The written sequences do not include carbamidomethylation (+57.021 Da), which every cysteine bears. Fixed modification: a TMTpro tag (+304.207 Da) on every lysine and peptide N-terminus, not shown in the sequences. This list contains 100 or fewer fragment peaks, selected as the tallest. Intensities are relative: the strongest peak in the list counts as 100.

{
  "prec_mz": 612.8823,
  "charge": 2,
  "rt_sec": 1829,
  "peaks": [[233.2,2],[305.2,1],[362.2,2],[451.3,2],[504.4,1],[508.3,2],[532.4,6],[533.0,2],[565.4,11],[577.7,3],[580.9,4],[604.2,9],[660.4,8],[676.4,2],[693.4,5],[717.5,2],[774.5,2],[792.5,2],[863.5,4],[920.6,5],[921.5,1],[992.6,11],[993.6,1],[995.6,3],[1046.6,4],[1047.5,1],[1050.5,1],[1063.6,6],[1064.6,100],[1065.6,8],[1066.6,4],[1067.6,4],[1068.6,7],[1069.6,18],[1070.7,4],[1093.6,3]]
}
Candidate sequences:
1. GVAGAGGK	98%
PTMs: only the fixed ones | Calculated mass: 1223.7483 Da | Share of listed intensity explained: 23% | Bond coverage: 5 of 7 | Neutral mass: 1223.750 Da
Interpreted peaks: 565.4 -> y3 | 604.2 -> prec-H2O^2 | 660.4 -> b5 | 532.4 -> b3 | 693.4 -> y5 | 863.5 -> y7 | 774.5 -> b7 | 362.2 -> b1 | 451.3 -> y1 | 676.4 -> y5-NH3 | 717.5 -> b6 | 508.3 -> y2

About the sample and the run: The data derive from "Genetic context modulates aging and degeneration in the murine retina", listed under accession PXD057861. Material from Mus musculus was analysed. Sample details: material: retina; mixed conditions: nine mouse strains at 4, 12 and 18 months, both sexes, plus pooled carrier channel. Protease: trypsin. The mass spectrometer used was Orbitrap Eclipse, with CID as the fragmentation method. Fragment masses are of low resolution, good to about 0.5 m/z.